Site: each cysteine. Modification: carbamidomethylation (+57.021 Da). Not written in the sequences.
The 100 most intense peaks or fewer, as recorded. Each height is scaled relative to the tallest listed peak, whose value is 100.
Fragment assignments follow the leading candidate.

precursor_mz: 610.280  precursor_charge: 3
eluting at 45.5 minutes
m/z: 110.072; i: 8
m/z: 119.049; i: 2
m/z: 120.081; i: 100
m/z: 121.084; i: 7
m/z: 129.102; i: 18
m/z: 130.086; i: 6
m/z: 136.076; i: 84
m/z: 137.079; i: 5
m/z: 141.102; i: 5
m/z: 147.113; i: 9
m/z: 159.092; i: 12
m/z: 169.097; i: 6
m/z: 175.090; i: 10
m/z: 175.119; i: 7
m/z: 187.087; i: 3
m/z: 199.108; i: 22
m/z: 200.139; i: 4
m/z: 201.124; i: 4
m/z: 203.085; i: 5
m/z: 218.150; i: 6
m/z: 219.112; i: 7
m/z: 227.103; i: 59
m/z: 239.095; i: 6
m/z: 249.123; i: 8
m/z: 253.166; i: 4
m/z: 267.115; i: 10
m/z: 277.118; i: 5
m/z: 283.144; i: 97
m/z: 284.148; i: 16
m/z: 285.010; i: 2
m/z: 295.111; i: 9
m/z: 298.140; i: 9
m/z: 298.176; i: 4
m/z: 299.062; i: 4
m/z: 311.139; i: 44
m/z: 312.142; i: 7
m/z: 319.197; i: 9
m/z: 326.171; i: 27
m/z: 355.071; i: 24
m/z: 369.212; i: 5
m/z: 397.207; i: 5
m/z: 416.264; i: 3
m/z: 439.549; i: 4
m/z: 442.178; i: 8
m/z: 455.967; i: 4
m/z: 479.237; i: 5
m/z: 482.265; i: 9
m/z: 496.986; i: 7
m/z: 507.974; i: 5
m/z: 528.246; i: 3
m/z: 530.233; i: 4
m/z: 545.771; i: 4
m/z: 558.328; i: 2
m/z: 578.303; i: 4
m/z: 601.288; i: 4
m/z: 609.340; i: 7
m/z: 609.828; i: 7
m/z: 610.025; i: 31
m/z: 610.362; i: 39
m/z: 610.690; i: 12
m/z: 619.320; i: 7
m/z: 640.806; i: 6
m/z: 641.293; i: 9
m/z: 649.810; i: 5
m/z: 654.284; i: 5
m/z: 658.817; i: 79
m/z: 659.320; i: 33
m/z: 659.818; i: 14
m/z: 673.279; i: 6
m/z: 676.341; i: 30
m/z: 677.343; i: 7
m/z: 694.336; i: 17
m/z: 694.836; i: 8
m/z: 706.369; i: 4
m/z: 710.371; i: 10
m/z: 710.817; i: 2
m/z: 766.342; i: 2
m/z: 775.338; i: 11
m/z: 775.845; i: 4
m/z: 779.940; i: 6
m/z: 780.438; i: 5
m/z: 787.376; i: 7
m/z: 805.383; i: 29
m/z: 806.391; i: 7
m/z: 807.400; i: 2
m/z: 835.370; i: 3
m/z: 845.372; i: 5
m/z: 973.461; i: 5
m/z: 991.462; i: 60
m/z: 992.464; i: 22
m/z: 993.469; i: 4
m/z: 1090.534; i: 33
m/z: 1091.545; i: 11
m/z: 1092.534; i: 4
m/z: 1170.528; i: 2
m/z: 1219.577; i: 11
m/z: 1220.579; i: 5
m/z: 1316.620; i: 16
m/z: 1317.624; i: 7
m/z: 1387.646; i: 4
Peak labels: 147.113 = y1 +K | 218.150 = y2 +A | 319.197 = y3 +T | 482.265 = y4 +Y | 619.320 = y5 +H | 676.341 = y6 +G | 805.383 = y7 +E | 991.462 = y8 +W | 1090.534 = y9 +V | 545.771 = y9++ | 1219.577 = y10 +E | 1316.620 = y11 +P | 658.817 = y11++ | 694.336 = y12++ +A | 311.139 = b2 +FY | 442.178 = b3 +M | 129.102 = y1-H2O | 130.086 = y1-NH3 | 200.139 = y2-H2O | 201.124 = y2-NH3 | 787.376 = y7-H2O | 973.461 = y8-H2O | 601.288 = y10-H2O++ | 649.810 = y11-H2O++ | 283.144 = a2 | 141.102 = int(AP-CO) | 169.097 = int(AP) | 175.090 = int(MA-CO) | 199.108 = int(PE-CO) | 203.085 = int(MA) | 227.103 = int(PE) | 267.115 = int(YM-CO) | 295.111 = int(YM) | 298.140 = int(APE) | 326.171 = int(PEV) | 397.207 = int(APEV) | 641.293 = int(PEVWE) | 110.072 = immonium H | 120.081 = immonium F | 136.076 = immonium Y | 159.092 = immonium W | 121.084 = immonium F isotope | 137.079 = immonium Y isotope | 284.148 = a2 isotope | 312.142 = b2 isotope | 659.320 = y11++ isotope | 659.818 = y11++ 2nd isotope | 677.343 = y6 isotope | 694.836 = y12++ isotope | 806.391 = y7 isotope | 807.400 = y7 2nd isotope | 992.464 = y8 isotope | 993.469 = y8 2nd isotope | 1091.545 = y9 isotope | 1220.579 = y10 isotope | 1317.624 = y11 isotope
Likeliest peptide: FYMAPEVWEGHYTAK - 90%
Modified residues: none
Monoisotopic mass: 1827.8290 Da
Intensity explained: 78%
Backbone bonds with an ion: 13 of 14
Measured neutral mass: 1827.818 Da

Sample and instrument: Sample from Homo sapiens. Fragmentation mode: HCD.